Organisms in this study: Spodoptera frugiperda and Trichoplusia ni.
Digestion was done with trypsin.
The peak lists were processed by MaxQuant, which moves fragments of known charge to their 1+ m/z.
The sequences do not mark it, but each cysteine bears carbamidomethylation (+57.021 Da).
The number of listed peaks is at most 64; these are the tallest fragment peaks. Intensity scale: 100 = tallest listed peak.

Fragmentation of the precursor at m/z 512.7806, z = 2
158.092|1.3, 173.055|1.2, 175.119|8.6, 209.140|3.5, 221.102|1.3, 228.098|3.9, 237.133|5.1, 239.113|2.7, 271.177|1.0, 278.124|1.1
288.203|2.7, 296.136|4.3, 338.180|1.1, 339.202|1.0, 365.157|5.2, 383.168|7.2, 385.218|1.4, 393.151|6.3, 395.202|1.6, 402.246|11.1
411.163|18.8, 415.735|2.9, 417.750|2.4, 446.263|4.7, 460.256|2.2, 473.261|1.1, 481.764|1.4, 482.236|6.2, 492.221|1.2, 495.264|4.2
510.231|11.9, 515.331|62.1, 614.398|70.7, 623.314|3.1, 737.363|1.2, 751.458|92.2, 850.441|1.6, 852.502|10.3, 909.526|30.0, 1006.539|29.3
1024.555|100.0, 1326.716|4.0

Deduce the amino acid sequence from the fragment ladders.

For the precursor at m/z 512.7806 in charge state 2+, the neutral mass is 1023.547 Da.

Take water plus a proton (19.018) as the start and read the y series from the C-terminus:
y1 175.119: +156.101 = R
y2 288.203: +113.084 = L/I
y3 402.246: +114.043 = N
y4 515.331: +113.085 = L/I
y5 614.398: +99.067 = V
y6 751.458: +137.060 = H
y7 852.502: +101.044 = T
y8 909.526: +57.024 = G
Difference between MH+ and the last y ion: 115.03 = D

b ladder, read from the N-terminal end, beginning with a proton (1.007):
b2 173.055: +172.048 = a gap that may be D + G (this step gives no order)
b4 411.163: +238.108 = a gap that may be H + T (this step gives no order)
b5 510.231: +99.068 = V
b6 623.314: +113.083 = L/I
b7 737.363: +114.049 = N
b8 850.441: +113.078 = L/I
MH+ less water exceeds the last b ion by 156.10, corresponding to R

Answer: the peptide is DGTHVINLR, with calculated mass 1023.546 Da. The masses do not tell L from I, so that choice is not read from the ladders.

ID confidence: 99%
Peaks accounted for: 158.092: y1-NH3; 173.055: b2; 175.119: y1; 209.140: HV-CO internal; 221.102: TH-H2O internal; 237.133: HV internal; 239.113: TH internal; 271.177: y2-NH3; 278.124: GTH-H2O internal; 288.203: y2; 296.136: GTH internal; 338.180: THV internal; 383.168: a4; 385.218: y3-NH3; 393.151: b4-H2O; 395.202: GTHV internal; 402.246: y3; 411.163: b4; 417.750: y7-H2O++; 446.263: y8-H2O++; 482.236: a5; 492.221: b5-H2O; 510.231: b5; 515.331: y4; 614.398: y5; 623.314: b6; 737.363: b7; 751.458: y6; 850.441: b8; 852.502: y7; 909.526: y8; 1024.555: parent